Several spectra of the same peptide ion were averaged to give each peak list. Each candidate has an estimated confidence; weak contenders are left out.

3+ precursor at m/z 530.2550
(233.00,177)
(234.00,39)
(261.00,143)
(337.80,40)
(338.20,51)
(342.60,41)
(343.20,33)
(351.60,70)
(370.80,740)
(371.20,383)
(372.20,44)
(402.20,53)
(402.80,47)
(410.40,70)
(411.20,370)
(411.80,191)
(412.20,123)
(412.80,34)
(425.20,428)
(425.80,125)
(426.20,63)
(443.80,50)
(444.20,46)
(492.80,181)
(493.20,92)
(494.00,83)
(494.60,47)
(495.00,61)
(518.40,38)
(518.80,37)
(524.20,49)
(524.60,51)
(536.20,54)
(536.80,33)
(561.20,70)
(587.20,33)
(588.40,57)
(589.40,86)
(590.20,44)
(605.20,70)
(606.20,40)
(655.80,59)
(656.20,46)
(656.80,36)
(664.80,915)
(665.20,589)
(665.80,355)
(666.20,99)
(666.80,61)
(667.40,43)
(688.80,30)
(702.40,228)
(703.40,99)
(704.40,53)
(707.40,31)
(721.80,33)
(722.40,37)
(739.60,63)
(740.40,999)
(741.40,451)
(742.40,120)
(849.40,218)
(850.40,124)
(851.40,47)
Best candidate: FIPC(cam)SPFPDFAYK (confidence 0.99)
Modifications: carbamidomethylation on C4
From protein: Dihydropyrimidinase-related protein 3 (dpysl3, Q52PJ5)
Species: Danio rerio
Ions assigned:
b2 261.00
y6^2 370.80
b7^2 425.20
y7^2 444.20
y8^2 492.80
b4 518.40
b5 605.20
y11^2 664.80
b6 702.40
b6 iso1 703.40
y6 740.40
y6 iso1 741.40
b7 849.40
b7 iso1 850.40

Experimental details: Taxonomy: Danio rerio. The technique used to fragment the peptides was CID. Fragment masses are of low resolution, good to about 0.5 m/z.